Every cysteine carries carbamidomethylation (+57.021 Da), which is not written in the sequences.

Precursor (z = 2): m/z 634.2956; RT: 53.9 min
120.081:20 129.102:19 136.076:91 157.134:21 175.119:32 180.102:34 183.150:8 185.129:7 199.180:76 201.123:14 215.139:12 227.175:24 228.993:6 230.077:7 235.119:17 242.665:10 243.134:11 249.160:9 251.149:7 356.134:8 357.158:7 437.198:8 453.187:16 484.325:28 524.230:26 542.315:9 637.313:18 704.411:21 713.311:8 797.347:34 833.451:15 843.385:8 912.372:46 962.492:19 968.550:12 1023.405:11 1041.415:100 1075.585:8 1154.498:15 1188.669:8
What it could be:
  LLEDCLSMMR	almost certain, 99%
Molecular formula: C51H90N14O17S3 | Precursor mass error: -0.3 ppm | Measured neutral mass: 1266.577 Da | Residues the ladder does not order: none
Identified fragments: y1 = 175.119, a2 = 199.180, int. LS = 201.123, int. LE-CO = 215.139, b2 = 227.175, int. LE = 243.134, y3 = 437.198, y4 = 524.230, y5 = 637.313, y6 = 797.347, y7 = 912.372, y8-H2O = 1023.405, y8 = 1041.415, y9 = 1154.498

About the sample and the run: Sample conditions: organism: Metallosphaera javensis; material: whole cells; treatment: none (host monoculture). For digestion, trypsin was used. The measurements used Orbitrap Exploris 480 as the mass spectrometer and HCD for fragmentation.